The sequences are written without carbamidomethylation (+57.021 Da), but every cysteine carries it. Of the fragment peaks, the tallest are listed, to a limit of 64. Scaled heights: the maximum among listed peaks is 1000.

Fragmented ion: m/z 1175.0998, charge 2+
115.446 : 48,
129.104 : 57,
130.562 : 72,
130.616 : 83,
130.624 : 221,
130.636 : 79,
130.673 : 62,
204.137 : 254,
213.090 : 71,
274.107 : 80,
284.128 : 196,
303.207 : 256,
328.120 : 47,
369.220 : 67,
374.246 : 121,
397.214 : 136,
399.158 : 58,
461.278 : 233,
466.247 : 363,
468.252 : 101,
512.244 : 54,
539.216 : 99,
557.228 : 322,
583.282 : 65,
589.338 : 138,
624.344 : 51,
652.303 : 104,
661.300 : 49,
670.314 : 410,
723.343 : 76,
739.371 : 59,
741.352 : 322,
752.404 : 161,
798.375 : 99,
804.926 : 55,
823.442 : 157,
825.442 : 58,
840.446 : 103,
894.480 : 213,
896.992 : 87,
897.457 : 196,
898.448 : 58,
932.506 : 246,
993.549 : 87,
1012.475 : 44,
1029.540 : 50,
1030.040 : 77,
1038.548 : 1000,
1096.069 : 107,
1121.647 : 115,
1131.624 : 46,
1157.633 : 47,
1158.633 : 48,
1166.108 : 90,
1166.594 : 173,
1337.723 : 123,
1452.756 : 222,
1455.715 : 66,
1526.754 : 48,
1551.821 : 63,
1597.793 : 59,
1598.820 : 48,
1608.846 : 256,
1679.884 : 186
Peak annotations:
204.14 y2 +GK
303.21 y3 +V
374.25 y4 +A
461.28 y5 +S
589.34 y6 +Q
752.40 y7 +Y
823.44 y8 +A
894.48 y9 +A
993.55 y10 +V
1121.65 y11 +K
1337.72 y13 +TD
1452.76 y14 +D
1551.82 y15 +V
1608.85 y16 +G
804.93 y16++
1679.88 y17 +A
840.45 y17++
896.99 y18++ +L
932.51 y19++ +A
1038.55 y21++ +PD
1096.07 y22++ +D
274.11 b3 +SAD
557.23 b6 +PDA
670.31 b7 +L
741.35 b8 +A
798.38 b9 +G
1012.48 b11 +VD
1455.72 b15
1526.75 b16 +A
1597.79 b17 +A
129.10 y1-H2O
1029.54 y21-H2O++
1030.04 y21-NH3++
539.22 b6-H2O
652.30 b7-H2O
723.34 b8-H2O
1166.59 parent-NH3++
213.09 internal DP
284.13 internal ADP
328.12 internal DPD
397.21 internal PDAL
399.16 internal ADPD
468.25 internal PDALA
Possible peptides:
- SADPDALAGVDTDKVAAYQSAVGK 99%
Elemental formula: C100H161N27O38 | Calculated mass: 2348.1496 Da | Precursor mass error: +15.1 ppm | Share of listed intensity explained: 79% | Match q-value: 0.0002

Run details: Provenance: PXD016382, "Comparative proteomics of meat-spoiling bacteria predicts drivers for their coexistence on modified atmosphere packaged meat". Sample details: material: bacterial cells; medium: meat simulation medium; time: exponential growth phase. Proteins were cut into peptides with trypsin. The instrument was Q Exactive HF-X, and the fragmentation method was HCD.